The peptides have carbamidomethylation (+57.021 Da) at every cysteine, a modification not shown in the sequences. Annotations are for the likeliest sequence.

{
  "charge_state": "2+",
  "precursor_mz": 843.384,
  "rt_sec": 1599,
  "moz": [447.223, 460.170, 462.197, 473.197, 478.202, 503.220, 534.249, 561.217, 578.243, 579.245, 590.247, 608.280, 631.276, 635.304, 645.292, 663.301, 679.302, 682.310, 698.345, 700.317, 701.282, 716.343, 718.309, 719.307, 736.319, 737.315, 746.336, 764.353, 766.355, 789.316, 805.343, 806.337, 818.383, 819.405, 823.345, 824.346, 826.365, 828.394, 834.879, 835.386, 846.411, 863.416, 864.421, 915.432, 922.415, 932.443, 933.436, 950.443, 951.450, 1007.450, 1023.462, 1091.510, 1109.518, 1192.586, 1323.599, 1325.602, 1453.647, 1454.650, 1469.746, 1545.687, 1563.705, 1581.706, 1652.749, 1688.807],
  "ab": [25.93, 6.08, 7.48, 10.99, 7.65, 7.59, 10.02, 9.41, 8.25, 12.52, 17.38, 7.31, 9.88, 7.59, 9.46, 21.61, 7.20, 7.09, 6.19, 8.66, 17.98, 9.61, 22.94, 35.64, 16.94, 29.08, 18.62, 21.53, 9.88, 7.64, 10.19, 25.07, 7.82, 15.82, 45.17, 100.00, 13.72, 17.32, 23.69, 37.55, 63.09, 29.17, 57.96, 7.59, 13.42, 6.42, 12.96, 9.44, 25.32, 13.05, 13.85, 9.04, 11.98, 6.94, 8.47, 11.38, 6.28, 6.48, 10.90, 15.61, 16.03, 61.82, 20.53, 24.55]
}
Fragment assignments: 578.243 y5 | 679.302 y6 +T | 736.319 y7 +G | 823.345 y8 +S | 922.415 y9 +V | 1023.462 y10 +T | 447.223 b4 | 534.249 b5 +S | 663.301 b6 +E | 764.353 b7 +T | 863.416 b8 +V | 950.443 b9 +S | 1007.450 b10 +G | 460.170 y4-NH3 | 561.217 y5-NH3 | 718.309 y7-H2O | 805.343 y8-H2O | 645.292 b6-H2O | 746.336 b7-H2O | 932.443 b9-H2O | 1563.705 b15-NH3 | 635.304 a6 | 834.879 precursor-NH3^2 | 473.197 int. TDQQ | 835.386 precursor-NH3^2+i
Matches:
  FGLESETVSGTTDQQS - 99%
Molecular formula: C69H108N18O31; Calculated mass: 1684.7428 Da; Neutral mass: 1684.753 Da; Residues whose order the peaks leave open: F1-E4, T12-S16

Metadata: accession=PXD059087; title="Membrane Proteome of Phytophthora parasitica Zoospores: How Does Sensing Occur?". organism=Phytophthora nicotianae. Sample details: material: zoospore flagella membrane fraction; time: zoospore stage; medium: V8 liquid medium, then 2% water agar for 7 days, zoospores released in water; extract: membrane-enriched (Mem-PER), SDS-PAGE gel band in-gel tryptic digest. Digest: trypsin. Instrument = timsTOF Pro.